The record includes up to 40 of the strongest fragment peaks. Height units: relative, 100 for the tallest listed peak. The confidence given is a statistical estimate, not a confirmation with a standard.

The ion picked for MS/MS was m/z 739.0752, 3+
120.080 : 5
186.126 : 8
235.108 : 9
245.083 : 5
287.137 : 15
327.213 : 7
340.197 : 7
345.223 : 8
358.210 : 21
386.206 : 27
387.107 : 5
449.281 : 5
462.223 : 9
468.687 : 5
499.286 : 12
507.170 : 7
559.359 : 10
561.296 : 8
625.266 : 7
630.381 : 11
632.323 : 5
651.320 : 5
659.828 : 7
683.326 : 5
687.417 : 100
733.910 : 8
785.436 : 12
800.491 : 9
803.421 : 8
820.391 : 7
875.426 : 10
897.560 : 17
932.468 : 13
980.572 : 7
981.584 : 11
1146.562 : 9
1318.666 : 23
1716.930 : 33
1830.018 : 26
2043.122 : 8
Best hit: ATNVIFTVKDDNPIGATLIGR
Match confidence: confident
Modified residues: none
Backbone bonds with an ion: 10 of 20
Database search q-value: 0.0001
Protein match: Phospholipase D (CEY00_Acc22169, A0A2R6PSH2)
Position in protein: 88-108
Taxon: Actinidia chinensis
Ion assignments:
345.223 y3 +IGR
559.359 y5 +TL
687.417 y7 +GA
800.491 y8 +I
897.560 y9 +P
449.281 y9^2
785.436 y15^2
1716.930 y16 +F
1830.018 y17 +I
2043.122 y19 +NV
287.137 b3 +ATN
386.206 b4 +V
499.286 b5 +I
1318.666 b12
659.828 b12^2
327.213 y3-H2O
651.320 b12-NH3^2
358.210 a4
120.080 immonium F

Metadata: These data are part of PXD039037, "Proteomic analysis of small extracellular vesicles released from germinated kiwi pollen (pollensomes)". Sample source (organism): Actinidia chinensis. Recorded for this sample: material: extracellular vesicles from pollen; treatment: germinated pollen; medium: germination medium (10% sucrose, boric acid, calcium nitrate). For digestion, trypsin was used. Spectra from TripleTOF 6600.